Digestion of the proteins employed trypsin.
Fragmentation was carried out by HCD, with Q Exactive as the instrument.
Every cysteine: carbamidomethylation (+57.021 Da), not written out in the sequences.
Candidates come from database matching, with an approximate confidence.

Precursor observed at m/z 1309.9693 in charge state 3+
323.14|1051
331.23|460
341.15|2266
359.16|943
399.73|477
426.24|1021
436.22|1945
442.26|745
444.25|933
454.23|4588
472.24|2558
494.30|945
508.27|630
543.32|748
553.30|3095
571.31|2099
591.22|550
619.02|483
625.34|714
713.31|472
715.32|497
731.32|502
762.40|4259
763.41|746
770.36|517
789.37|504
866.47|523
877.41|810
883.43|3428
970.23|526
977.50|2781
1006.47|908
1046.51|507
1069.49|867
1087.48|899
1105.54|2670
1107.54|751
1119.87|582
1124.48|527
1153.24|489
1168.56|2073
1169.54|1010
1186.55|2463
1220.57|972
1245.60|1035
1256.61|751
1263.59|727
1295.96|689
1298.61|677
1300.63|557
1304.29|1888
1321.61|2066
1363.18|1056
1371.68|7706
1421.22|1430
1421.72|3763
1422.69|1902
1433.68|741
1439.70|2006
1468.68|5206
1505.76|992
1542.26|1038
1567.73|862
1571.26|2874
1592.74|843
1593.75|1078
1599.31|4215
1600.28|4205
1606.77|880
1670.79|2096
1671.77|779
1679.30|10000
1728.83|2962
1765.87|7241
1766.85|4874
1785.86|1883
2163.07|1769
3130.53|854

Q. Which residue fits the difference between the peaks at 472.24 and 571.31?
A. The gap is 99.07, which matches valine (V), residue mass 99.07.

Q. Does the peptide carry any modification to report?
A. None.

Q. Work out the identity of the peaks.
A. {"331.23": "y3 +IAK", "494.30": "y4 +Y", "625.34": "y5 +M", "762.40": "y6 +H", "877.41": "y7 +D", "1006.47": "y8 +E", "1105.54": "y9 +V", "1220.57": "y10 +D", "1321.61": "y11 +T", "1468.68": "y12 +F", "1567.73": "y13 +V", "1765.87": "y15 +PT", "883.43": "y15++", "1371.68": "y23++", "1421.22": "y24++ +V", "1542.26": "y26++ +NQ", "1679.30": "y29++ +CGG", "1728.83": "y30++ +V", "359.16": "b4", "472.24": "b5 +L", "571.31": "b6 +V", "1087.48": "b11", "1186.55": "b12 +V", "1439.70": "b14 +PR", "2163.07": "b20", "1363.18": "y23-NH3++", "1670.79": "y29-NH3++", "341.15": "b4-H2O", "454.23": "b5-H2O", "553.30": "b6-H2O", "770.36": "b8-H2O", "1069.49": "b11-H2O", "1168.56": "b12-H2O", "1169.54": "b12-NH3", "1421.72": "b14-H2O", "1422.69": "b14-NH3", "444.25": "a5", "1304.29": "precursor-NH3+++", "426.24": "QPTV internal"}

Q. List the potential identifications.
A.
* EGATLVCGGNQVPRPGFFFQPTVFTDVEDHMYIAK, probability 0.99

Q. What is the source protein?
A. Cytosolic 10-formyltetrahydrofolate dehydrogenase (Aldh1l1, Q8R0Y6), residues 768 to 802.